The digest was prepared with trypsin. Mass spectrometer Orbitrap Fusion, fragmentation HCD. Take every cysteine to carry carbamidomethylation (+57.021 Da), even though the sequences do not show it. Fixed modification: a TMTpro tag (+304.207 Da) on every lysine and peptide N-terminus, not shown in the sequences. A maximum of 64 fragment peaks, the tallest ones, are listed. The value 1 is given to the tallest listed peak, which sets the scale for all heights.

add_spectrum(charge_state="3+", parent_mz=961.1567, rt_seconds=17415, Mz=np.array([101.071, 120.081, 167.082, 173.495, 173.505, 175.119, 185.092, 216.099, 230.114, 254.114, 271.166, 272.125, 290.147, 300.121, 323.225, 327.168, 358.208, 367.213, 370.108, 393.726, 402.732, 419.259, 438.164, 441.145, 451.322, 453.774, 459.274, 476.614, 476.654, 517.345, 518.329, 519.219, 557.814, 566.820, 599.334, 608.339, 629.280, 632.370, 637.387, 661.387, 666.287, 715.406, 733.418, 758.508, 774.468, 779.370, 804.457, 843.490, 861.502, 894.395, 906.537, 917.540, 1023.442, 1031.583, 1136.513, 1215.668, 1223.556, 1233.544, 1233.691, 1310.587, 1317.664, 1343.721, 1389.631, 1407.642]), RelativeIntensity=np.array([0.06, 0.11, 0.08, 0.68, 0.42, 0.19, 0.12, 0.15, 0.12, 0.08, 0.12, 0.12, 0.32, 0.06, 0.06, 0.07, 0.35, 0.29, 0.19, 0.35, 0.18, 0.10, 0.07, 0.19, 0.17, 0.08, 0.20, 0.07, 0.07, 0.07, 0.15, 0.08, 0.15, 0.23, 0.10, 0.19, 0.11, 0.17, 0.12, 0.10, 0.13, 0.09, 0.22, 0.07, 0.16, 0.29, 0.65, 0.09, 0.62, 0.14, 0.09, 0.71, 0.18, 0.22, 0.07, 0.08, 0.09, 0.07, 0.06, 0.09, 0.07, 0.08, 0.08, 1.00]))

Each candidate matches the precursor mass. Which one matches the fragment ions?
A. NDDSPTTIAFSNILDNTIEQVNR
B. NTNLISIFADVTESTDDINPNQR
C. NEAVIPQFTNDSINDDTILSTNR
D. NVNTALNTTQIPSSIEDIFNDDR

Answer: D, NVNTALNTTQIPSSIEDIFNDDR. Matched fragment ions of the b and y series: 2 for A, 3 for B, 4 for C and 18 for D.

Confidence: high
Assignments: 101.07 -> immonium Q | 120.08 -> immonium F | 167.08 -> internal-PS-H2O | 175.12 -> y1 | 185.09 -> internal-PS | 216.10 -> internal-NT | 230.11 -> internal-TQ | 254.11 -> internal-PSS-H2O | 272.13 -> internal-PSS | 290.15 -> y2 | 419.26 -> b1 | 518.33 -> b2 | 519.22 -> y4 | 629.28 -> internal-PSSIED | 632.37 -> b3 | 666.29 -> y5 | 715.41 -> b4-H2O | 733.42 -> b4 | 779.37 -> y6 | 804.46 -> b5 | 894.40 -> y7 | 917.54 -> b6 | 1023.44 -> y8 | 1031.58 -> b7 | 1215.67 -> b9-H2O | 1223.56 -> y10 | 1233.69 -> b9 | 1310.59 -> y11 | 1343.72 -> b10-H2O | 1389.63 -> y12-H2O | 1407.64 -> y12